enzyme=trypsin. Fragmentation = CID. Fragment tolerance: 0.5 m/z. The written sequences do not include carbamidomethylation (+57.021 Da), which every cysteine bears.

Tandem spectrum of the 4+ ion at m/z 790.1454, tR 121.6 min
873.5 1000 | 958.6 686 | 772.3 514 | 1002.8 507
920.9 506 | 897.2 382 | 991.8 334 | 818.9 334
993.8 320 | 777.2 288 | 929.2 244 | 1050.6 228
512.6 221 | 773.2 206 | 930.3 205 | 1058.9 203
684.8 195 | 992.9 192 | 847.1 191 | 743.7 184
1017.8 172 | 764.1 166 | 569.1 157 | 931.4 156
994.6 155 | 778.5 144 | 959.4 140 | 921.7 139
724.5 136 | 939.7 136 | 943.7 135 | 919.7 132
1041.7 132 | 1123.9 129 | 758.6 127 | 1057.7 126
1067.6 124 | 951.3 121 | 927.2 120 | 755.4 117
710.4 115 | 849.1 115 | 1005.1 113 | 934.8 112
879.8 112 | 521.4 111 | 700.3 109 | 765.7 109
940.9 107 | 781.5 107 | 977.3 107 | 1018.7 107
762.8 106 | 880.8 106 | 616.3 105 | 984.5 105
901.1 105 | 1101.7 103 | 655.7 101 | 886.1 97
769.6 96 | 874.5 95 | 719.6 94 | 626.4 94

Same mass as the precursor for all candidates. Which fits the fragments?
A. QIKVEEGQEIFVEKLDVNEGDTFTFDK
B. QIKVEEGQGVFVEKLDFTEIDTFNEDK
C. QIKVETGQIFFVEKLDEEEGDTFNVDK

Candidate A: QIKVEEGQEIFVEKLDVNEGDTFTFDK. Match counts for b and y ions: 18 for A, 4 for B and 9 for C.

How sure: 99%
Ions assigned:
- y7, 873.5
- y16^2, 929.2
- y17^2, 1002.8
- y23^3, 897.2
- b15^2, 886.1
- b16^2, 943.7
- y7 isotope, 874.5